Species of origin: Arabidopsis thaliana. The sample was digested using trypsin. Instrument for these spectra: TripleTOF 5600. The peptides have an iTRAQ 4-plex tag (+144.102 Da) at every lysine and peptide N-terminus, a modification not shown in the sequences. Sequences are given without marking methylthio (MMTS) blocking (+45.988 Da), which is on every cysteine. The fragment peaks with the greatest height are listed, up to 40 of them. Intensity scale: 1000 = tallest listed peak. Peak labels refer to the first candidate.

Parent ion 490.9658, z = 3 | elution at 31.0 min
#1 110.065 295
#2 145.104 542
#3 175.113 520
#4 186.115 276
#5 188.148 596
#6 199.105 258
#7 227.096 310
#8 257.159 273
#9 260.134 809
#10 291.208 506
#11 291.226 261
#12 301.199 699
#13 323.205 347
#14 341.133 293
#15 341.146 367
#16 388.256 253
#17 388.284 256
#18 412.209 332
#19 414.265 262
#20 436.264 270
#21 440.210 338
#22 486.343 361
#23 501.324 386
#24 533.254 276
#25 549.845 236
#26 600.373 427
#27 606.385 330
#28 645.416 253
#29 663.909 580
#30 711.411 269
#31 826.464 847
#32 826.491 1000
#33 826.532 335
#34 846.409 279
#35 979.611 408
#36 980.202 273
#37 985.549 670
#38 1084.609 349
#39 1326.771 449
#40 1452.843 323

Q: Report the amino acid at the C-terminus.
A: Arginine, i.e. R.

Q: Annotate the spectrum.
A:
m/z 486.343: y4
m/z 600.373: y5
m/z 826.491: y7
m/z 549.845: y8^2
m/z 606.385: y9^2
m/z 260.134: b1
m/z 645.416: b3
m/z 436.264: b5^2
m/z 985.549: b6
m/z 1084.609: b7
m/z 257.159: y2-NH3
m/z 711.411: y6-H2O
m/z 341.146: internal PEN

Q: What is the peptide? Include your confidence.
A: DLKPENVLVR
Conf.: 0.99
Close rivals: none

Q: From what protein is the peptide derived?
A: Serine/threonine-protein kinase RHS3 (RHS3, F4I4F2), residues 240 to 249 (shared; other genes: 24).